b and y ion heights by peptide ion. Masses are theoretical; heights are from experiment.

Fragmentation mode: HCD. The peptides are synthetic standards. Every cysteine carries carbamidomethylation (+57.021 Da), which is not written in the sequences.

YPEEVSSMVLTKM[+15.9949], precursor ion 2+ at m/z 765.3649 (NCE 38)
166.05, 41 "y1"
261.12, 49 "b2"
294.15, 100 "y2"
390.17, 30 "b3"
395.20, 70 "y3"
508.28, 32 "y4"
519.21, 38 "b4"
607.35, 12 "y5"
618.28, 14 "b5"
683.83, 3 "y12++"
705.31, 5 "b6"
738.39, 4 "y6"
792.34, 4 "b7"
825.42, 5 "y7"
912.45, 16 "y8"
923.38, 8 "b8"
1011.52, 5 "y9"
1022.45, 5 "b9"
1140.56, 6 "y10"
1269.61, 5 "y11"

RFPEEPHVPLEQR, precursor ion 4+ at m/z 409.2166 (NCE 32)
175.12, 46 "y1"
303.18, 45 "y2"
304.18, 59 "b2"
432.22, 56 "y3"
447.22, 100 "b7++"
488.27, 4 "y8++"
496.75, 27 "b8++"
530.27, 31 "b4"
545.30, 15 "y4"
642.36, 50 "y5"
659.31, 29 "b5"
741.43, 12 "y6"
756.37, 22 "b6"
893.43, 6 "b7"

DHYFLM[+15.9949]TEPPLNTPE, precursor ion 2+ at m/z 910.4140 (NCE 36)
148.06, 2 "y1"
245.11, 100 "y2"
253.09, 40 "b2"
346.16, 8 "y3"
416.16, 48 "b3"
460.20, 1 "y4"
462.70, 1 "b7++"
563.22, 27 "b4"
670.34, 1 "y6"
676.31, 18 "b5"
767.39, 13 "y7"
823.34, 9 "b6"
924.39, 3 "b7"
1053.43, 6 "b8"
1150.49, 1 "b9"

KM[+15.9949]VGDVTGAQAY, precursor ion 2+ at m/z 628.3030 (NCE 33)
182.08, 100 "y1"
253.12, 52 "y2"
276.14, 9 "b2"
374.19, 8 "b7++"
375.21, 11 "b3"
381.18, 6 "y3"
402.70, 16 "b8++"
432.23, 4 "b4"
438.22, 24 "b9++"
502.25, 6 "b10++"
537.77, 12 "b11++"
547.25, 21 "b5"
646.32, 31 "b6"
747.37, 34 "b7"
804.39, 88 "b8"
875.43, 59 "b9"
1003.49, 27 "b10"
1074.52, 7 "b11"

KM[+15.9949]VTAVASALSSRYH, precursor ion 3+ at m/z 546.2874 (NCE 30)
156.08, 100 "y1"
276.14, 2 "b2"
323.68, 3 "b6++"
325.16, 6 "y5++"
359.20, 5 "b7++"
381.70, 10 "y6++"
402.72, 6 "b8++"
417.22, 6 "y7++"
460.73, 8 "y8++"
496.25, 9 "y9++"
547.29, 18 "b5"
562.27, 17 "y4"
646.36, 13 "b6"
649.31, 47 "y5"
659.86, 5 "b13++"
681.36, 6 "y13++"
717.40, 9 "b7"
741.39, 12 "b14++"
762.39, 23 "y6"
804.43, 5 "b8"
833.43, 9 "y7"
875.47, 10 "b9"
920.46, 8 "y8"
991.50, 7 "y9"

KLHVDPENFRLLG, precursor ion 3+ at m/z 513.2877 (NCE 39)
189.12, 11 "y2"
242.19, 14 "b2"
297.17, 30 "b5++"
345.70, 11 "b6++"
379.25, 29 "b3"
458.31, 16 "y4"
478.31, 14 "b4"
593.34, 44 "b5"
605.38, 40 "y5"
618.83, 18 "b10++"
719.42, 100 "y6"
848.46, 29 "y7"
945.52, 33 "y8"

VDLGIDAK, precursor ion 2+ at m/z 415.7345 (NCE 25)
147.11, 8 "y1"
215.10, 54 "b2"
218.15, 22 "y2"
308.69, 9 "y6++"
328.19, 4 "b3"
333.18, 12 "y3"
385.21, 2 "b4"
446.26, 7 "y4"
503.28, 62 "y5"
616.37, 100 "y6"
731.39, 84 "y7"

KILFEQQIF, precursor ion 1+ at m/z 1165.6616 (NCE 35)
166.09, 23 "y1"
242.19, 17 "b2"
279.17, 16 "y2"
355.27, 55 "b3"
407.23, 33 "y3"
502.34, 53 "b4"
535.29, 37 "y4"
631.38, 85 "b5"
759.44, 81 "b6"
811.40, 3 "y6"
887.50, 100 "b7"
924.48, 3 "y7"
1000.58, 55 "b8"

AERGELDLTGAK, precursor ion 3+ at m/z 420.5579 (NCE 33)
147.11, 69 "y1"
188.61, 2 "y4++"
201.09, 6 "b2"
218.15, 24 "y2"
245.16, 2 "y5++"
272.13, 6 "b5++"
275.17, 61 "y3"
302.67, 1 "y6++"
328.67, 2 "b6++"
357.19, 9 "b3"
359.21, 1 "y7++"
376.22, 93 "y4"
414.21, 6 "b4"
489.30, 36 "y5"
530.29, 7 "y10++"
543.25, 100 "b5"
594.81, 6 "y11++"
604.33, 41 "y6"
656.34, 20 "b6"
717.41, 4 "y7"
771.36, 81 "b7"
884.45, 5 "b8"

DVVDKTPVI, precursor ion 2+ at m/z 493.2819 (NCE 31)
132.10, 58 "y1"
215.10, 100 "b2"
231.17, 8 "y2"
314.17, 8 "b3"
328.22, 81 "y3"
329.67, 1 "b6++"
378.20, 4 "b7++"
386.23, 1 "y7++"
429.20, 7 "b4"
429.27, 22 "y4"
557.37, 10 "y5"
658.34, 44 "b6"
672.39, 36 "y6"
755.39, 8 "b7"
771.46, 52 "y7"
854.46, 14 "b8"

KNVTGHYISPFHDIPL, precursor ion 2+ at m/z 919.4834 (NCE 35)
229.15, 80 "y2"
243.15, 7 "b2"
342.21, 9 "b3"
443.26, 6 "b4"
500.28, 5 "b5"
500.76, 5 "b9++"
549.29, 4 "b10++"
594.32, 4 "y5"
622.82, 5 "b11++"
637.34, 19 "b6"
691.35, 15 "b12++"
748.87, 100 "b13++"
748.88, 100 "y13++"
800.40, 21 "b7"
805.41, 12 "b14++"
855.44, 3 "y15++"
913.49, 21 "b8"
1000.52, 24 "b9"
1097.57, 3 "b10"
1244.64, 16 "b11"
1496.73, 3 "b13"